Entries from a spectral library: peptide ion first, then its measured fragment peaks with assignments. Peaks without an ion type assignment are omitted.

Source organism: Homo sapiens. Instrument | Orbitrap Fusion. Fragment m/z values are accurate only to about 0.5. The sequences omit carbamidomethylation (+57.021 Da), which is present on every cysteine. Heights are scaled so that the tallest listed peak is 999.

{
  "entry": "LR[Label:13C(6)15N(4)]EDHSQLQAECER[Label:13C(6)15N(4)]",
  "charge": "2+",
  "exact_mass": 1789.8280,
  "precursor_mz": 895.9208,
  "peak_mz": [185.14, 263.17, 280.18, 456.26, 474.25, 524.29, 525.24, 634.50, 661.44, 674.41, 802.24, 887.20, 915.47, 1130.51, 1131.46, 1267.56, 1268.56, 1317.63, 1318.60, 1606.77, 1607.65],
  "intensity": [346, 162, 104, 81, 163, 884, 268, 93, 96, 142, 88, 999, 96, 149, 99, 765, 557, 125, 126, 96, 104],
  "ann": ["y1", "b2-NH3", "b2", "y3-H2O", "y3", "b4", "b4+i", "y10(2+)", "b5", "y5", "y6", "parent-H2O(2+)", "y7", "y9", "y9+i", "y10", "y10+i", "b11", "b11+i", "b13", "b13+i"]
}
Match confidence: 99%

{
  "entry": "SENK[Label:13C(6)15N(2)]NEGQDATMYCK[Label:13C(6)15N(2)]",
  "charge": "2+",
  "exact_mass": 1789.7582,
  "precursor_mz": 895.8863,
  "peak_mz": [217.16, 297.07, 315.11, 331.05, 478.19, 563.31, 581.19, 609.17, 710.31, 730.85, 781.29, 782.46, 887.12, 887.79, 1081.33, 1082.40, 1210.35, 1211.51, 1324.49, 1325.50],
  "intensity": [435, 234, 999, 214, 675, 244, 474, 387, 487, 434, 459, 214, 388, 306, 716, 305, 390, 251, 750, 402],
  "ann": ["b2", "y2-H2O", "y2", "b3", "y3", "b5-H2O", "b5", "y4", "y5 or b6", "y12(2+)", "y6", "y6+i", "parent-H2O(2+)", "parent-NH3(2+)", "y9", "y9+i", "y10", "y10+i", "y11", "y11+i"]
}
Match confidence: 99%